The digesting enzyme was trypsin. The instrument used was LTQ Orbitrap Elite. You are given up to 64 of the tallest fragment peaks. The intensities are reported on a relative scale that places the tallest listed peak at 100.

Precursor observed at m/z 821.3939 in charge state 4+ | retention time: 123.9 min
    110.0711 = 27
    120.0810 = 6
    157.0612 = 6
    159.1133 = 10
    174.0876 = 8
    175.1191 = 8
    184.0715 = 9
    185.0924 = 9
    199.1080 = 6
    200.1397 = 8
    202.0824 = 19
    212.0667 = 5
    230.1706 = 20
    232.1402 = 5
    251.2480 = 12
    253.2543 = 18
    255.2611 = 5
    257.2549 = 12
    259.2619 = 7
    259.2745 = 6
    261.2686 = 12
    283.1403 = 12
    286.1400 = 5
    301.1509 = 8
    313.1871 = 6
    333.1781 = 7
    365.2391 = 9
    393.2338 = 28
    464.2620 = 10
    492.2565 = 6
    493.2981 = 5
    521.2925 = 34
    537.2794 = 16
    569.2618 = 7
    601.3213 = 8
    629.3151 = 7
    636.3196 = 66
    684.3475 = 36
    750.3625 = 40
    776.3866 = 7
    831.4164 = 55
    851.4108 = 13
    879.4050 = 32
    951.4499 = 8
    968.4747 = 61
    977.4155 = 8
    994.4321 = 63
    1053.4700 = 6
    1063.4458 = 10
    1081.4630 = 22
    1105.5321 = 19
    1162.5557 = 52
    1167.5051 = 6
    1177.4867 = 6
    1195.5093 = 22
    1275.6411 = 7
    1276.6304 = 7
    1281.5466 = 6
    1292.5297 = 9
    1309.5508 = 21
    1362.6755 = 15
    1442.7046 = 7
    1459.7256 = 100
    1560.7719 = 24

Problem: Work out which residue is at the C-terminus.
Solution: Arginine, i.e. R.

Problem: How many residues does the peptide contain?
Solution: It has 27 residues.

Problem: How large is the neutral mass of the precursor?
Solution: That works out to 3281.546 Da: (m/z − 1.00728) × 4.

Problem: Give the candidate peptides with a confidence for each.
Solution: (+229.16)-YQDNEDSNNINSVTPSIGHHFFGTFGR, probability 0.99

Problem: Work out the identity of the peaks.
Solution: 110.0711 is imm H | 120.0810 is imm F | 174.0876 is internal SN-CO | 175.1191 is y1 | 184.0715 is internal SN-H2O | 185.0924 is internal PS | 199.1080 is internal TP | 202.0824 is internal SN | 230.1706 is tag ion | 232.1402 is y2 | 283.1403 is internal NSV-H2O | 286.1400 is internal TPS | 301.1509 is internal NSV | 365.2391 is a1 | 393.2338 is b1 | 492.2565 is internal PSIGH | 493.2981 is a2 | 521.2925 is b2 | 537.2794 is y5 | 569.2618 is internal HHFF | 629.3151 is y11-H2O++ | 636.3196 is b3 | 684.3475 is y6 | 750.3625 is b4 | 831.4164 is y7 | 851.4108 is a5 | 879.4050 is b5 | 951.4499 is y8-NH3 | 968.4747 is y8 | 994.4321 is b6 | 1053.4700 is a7 | 1063.4458 is b7-H2O | 1081.4630 is b7 | 1105.5321 is y9 | 1162.5557 is y10 | 1167.5051 is a8 | 1177.4867 is b8-H2O | 1195.5093 is b8 | 1275.6411 is y11 | 1292.5297 is b9-NH3 | 1309.5508 is b9 | 1362.6755 is y12 | 1442.7046 is y13-NH3 | 1459.7256 is y13 | 1560.7719 is y14

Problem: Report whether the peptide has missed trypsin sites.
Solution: The peptide contains none.